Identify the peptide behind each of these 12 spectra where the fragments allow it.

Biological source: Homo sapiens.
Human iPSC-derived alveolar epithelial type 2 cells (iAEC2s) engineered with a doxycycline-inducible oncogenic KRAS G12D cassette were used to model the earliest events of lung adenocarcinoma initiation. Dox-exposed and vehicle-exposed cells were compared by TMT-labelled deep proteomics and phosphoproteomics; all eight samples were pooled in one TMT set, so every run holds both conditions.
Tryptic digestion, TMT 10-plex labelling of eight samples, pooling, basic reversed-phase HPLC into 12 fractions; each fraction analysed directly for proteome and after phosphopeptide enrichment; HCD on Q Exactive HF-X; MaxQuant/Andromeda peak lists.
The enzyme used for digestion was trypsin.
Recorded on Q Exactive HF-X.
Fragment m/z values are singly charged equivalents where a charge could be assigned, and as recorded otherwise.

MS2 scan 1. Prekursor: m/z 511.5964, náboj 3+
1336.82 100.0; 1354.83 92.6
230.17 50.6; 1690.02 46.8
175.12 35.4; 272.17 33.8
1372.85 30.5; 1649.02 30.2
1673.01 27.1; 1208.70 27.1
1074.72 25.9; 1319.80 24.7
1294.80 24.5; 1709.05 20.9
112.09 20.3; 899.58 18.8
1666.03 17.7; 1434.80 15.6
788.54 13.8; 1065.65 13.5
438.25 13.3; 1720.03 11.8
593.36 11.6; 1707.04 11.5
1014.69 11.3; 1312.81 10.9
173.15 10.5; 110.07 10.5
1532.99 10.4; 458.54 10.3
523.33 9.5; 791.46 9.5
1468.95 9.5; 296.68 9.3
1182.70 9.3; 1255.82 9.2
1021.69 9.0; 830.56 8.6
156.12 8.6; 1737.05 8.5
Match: [+229.1629]-K[+229.1629]SRS[+79.9663]PS[+79.9663]PR, favoured
Observed mass: 1531.767 Da
Marked peaks:
1336.82 100.0 [?]; 1354.83 92.6 [?]
230.17 50.6 [intact tag]; 1690.02 46.8 [?]
175.12 35.4 [y1]; 272.17 33.8 [y2]
1372.85 30.5 [?]; 1649.02 30.2 [?]
1673.01 27.1 [?]; 1208.70 27.1 [?]
1074.72 25.9 [?]; 1319.80 24.7 [?]
1294.80 24.5 [?]; 1709.05 20.9 [?]
112.09 20.3 [immonium R-NH3]; 899.58 18.8 [b4-H3PO4]
1666.03 17.7 [?]; 1434.80 15.6 [?]
788.54 13.8 [?]; 1065.65 13.5 [?]
438.25 13.3 [y4-H3PO4]; 1720.03 11.8 [?]
593.36 11.6 [?]; 1707.04 11.5 [?]
1014.69 11.3 [?]; 1312.81 10.9 [?]
173.15 10.5 [?]; 110.07 10.5 [?]
1532.99 10.4 [?]; 458.54 10.3 [?]
523.33 9.5 [?]; 791.46 9.5 [?]
1468.95 9.5 [?]; 296.68 9.3 [?]
1182.70 9.3 [?]; 1255.82 9.2 [?]
1021.69 9.0 [?]; 830.56 8.6 [b3]
156.12 8.6 [?]; 1737.05 8.5 [?]

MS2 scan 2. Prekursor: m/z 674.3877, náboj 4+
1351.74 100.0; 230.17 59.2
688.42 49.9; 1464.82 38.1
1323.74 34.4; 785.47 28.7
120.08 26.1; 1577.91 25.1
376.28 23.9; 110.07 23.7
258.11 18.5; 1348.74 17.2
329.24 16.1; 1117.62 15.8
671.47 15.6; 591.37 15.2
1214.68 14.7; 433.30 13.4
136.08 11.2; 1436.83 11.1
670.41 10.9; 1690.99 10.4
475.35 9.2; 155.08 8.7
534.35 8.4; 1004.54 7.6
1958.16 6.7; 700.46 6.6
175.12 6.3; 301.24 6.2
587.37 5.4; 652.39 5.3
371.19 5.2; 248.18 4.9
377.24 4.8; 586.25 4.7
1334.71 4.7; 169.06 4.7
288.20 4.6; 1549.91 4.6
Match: [+229.1629]-VPPEFDFSAHK[+229.1629]YFPVVK[+229.1629], probable
Matched intensity: 29%
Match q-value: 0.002
Observed mass: 2693.522 Da
Residues whose order the peaks leave open: P2-E4, F5-F13, P14-V15
Marked peaks:
1351.74 100.0 [?]; 230.17 59.2 [intact tag]
688.42 49.9 [?]; 1464.82 38.1 [?]
1323.74 34.4 [?]; 785.47 28.7 [?]
120.08 26.1 [immonium F]; 1577.91 25.1 [?]
376.28 23.9 [y1]; 110.07 23.7 [immonium H]
258.11 18.5 [?]; 1348.74 17.2 [?]
329.24 16.1 [b1]; 1117.62 15.8 [?]
671.47 15.6 [y4]; 591.37 15.2 [?]
1214.68 14.7 [?]; 433.30 13.4 [?]
136.08 11.2 [immonium Y]; 1436.83 11.1 [?]
670.41 10.9 [?]; 1690.99 10.4 [?]
475.35 9.2 [y2]; 155.08 8.7 [?]
534.35 8.4 [?]; 1004.54 7.6 [?]
1958.16 6.7 [?]; 700.46 6.6 [?]
175.12 6.3 [?]; 301.24 6.2 [a1]
587.37 5.4 [?]; 652.39 5.3 [b4]
371.19 5.2 [?]; 248.18 4.9 [?]
377.24 4.8 [?]; 586.25 4.7 [?]
1334.71 4.7 [?]; 169.06 4.7 [?]
288.20 4.6 [?]; 1549.91 4.6 [?]

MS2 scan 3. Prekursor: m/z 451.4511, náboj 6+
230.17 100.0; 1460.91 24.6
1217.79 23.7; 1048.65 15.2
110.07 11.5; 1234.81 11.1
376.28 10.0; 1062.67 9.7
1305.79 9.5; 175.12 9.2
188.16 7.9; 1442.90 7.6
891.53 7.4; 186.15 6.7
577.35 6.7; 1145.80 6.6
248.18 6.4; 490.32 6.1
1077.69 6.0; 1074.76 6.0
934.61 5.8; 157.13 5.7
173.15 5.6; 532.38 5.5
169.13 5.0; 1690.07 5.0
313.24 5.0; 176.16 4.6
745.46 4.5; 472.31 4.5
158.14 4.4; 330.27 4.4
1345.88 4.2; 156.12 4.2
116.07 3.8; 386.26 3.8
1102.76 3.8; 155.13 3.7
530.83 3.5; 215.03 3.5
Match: unidentified
Observed mass: 2702.663 Da

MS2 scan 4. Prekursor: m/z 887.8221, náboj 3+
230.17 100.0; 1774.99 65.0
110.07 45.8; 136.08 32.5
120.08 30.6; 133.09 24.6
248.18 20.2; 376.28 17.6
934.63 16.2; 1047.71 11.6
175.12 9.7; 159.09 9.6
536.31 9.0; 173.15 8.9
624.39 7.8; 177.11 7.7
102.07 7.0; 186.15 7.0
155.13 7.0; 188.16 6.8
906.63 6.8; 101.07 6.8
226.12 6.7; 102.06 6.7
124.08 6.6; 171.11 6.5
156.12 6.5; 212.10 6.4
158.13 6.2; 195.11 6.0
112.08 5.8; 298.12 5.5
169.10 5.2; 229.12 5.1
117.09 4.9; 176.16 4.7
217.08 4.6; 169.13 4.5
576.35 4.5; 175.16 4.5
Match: unknown
Observed mass: 2660.444 Da

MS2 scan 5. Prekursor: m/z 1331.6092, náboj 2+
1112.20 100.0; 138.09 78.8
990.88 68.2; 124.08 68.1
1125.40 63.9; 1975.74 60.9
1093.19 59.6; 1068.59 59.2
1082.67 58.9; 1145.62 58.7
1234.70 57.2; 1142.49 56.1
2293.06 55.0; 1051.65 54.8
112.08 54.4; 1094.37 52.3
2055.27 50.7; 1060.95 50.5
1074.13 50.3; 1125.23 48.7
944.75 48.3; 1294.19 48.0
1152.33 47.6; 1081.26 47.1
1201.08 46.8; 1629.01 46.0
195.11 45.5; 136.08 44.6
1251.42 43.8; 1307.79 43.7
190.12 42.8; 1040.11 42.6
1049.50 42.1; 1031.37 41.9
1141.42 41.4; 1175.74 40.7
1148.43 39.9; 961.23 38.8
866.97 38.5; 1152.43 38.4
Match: not identified
Observed mass: 2661.204 Da

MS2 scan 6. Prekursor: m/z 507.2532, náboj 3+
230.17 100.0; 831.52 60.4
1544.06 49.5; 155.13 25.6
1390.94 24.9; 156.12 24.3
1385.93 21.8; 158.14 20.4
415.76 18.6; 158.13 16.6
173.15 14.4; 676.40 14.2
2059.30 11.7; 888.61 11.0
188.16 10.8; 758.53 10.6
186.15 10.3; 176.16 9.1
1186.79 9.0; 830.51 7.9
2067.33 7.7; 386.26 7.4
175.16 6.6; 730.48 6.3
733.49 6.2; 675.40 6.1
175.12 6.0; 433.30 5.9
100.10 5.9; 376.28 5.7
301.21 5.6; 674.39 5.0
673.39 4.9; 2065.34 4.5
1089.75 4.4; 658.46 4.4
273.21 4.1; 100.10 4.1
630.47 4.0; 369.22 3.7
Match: unassigned
Observed mass: 1518.738 Da

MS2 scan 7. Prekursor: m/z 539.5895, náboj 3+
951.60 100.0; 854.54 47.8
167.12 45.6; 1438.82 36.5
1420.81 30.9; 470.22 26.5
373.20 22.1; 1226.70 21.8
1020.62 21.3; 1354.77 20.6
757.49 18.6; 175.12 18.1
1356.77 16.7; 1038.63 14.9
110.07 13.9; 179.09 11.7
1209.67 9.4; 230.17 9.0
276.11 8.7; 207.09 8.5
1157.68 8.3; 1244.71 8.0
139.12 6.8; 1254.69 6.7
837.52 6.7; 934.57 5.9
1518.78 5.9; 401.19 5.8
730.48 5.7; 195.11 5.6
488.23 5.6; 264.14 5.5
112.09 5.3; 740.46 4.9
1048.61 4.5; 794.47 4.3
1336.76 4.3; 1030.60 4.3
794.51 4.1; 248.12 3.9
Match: no peptide assigned
Observed mass: 1615.747 Da

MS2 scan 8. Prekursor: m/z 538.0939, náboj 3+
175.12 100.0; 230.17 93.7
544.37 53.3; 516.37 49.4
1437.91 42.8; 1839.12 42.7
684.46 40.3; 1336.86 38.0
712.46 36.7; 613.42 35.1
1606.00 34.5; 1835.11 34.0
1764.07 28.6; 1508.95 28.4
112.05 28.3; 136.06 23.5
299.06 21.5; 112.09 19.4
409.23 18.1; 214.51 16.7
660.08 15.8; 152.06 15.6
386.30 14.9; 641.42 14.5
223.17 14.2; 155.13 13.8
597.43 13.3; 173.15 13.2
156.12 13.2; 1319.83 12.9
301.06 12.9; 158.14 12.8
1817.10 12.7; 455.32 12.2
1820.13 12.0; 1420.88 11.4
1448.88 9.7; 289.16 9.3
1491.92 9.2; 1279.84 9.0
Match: unknown
Observed mass: 1611.260 Da

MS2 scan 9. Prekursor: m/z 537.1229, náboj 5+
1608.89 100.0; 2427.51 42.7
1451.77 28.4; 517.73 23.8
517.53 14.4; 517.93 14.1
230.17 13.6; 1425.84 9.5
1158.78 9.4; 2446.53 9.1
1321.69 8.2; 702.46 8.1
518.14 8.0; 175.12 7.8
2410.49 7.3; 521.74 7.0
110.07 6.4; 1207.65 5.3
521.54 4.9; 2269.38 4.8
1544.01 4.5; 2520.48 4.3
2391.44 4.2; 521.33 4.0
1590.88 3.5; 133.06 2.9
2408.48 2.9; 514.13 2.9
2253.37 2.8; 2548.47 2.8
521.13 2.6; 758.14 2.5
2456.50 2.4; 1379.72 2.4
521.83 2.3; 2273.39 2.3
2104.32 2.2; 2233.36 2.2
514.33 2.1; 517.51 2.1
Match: unknown
Observed mass: 2680.578 Da

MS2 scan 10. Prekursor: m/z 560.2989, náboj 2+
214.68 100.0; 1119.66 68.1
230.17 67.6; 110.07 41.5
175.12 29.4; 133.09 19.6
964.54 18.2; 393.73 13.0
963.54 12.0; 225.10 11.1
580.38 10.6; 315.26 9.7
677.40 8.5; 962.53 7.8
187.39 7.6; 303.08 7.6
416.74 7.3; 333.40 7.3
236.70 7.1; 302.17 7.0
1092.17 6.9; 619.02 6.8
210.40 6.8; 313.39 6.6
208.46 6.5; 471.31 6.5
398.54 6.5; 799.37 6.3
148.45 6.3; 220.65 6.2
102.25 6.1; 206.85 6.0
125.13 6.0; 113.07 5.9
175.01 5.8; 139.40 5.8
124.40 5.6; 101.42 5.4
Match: no confident match
Observed mass: 1118.583 Da

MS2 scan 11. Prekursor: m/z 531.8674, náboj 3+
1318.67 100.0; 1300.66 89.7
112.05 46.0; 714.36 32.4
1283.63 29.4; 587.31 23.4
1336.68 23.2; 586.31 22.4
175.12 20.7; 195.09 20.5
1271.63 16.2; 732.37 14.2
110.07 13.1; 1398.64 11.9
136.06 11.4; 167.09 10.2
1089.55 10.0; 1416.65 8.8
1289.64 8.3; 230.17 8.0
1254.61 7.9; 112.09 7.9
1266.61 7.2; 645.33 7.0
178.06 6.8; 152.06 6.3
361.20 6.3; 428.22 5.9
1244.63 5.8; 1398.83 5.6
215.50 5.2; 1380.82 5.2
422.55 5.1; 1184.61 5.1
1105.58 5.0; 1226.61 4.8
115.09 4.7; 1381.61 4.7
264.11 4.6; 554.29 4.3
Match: none found
Observed mass: 1592.580 Da

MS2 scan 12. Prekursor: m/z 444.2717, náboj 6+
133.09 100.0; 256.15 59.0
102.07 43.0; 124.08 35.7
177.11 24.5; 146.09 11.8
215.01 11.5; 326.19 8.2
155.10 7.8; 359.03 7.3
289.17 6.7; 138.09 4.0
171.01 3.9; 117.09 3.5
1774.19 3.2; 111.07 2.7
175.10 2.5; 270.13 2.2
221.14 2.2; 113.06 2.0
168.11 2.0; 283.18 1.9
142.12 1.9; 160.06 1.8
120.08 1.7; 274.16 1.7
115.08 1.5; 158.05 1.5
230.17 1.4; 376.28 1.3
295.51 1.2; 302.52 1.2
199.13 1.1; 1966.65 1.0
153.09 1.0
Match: not identified
Observed mass: 2659.587 Da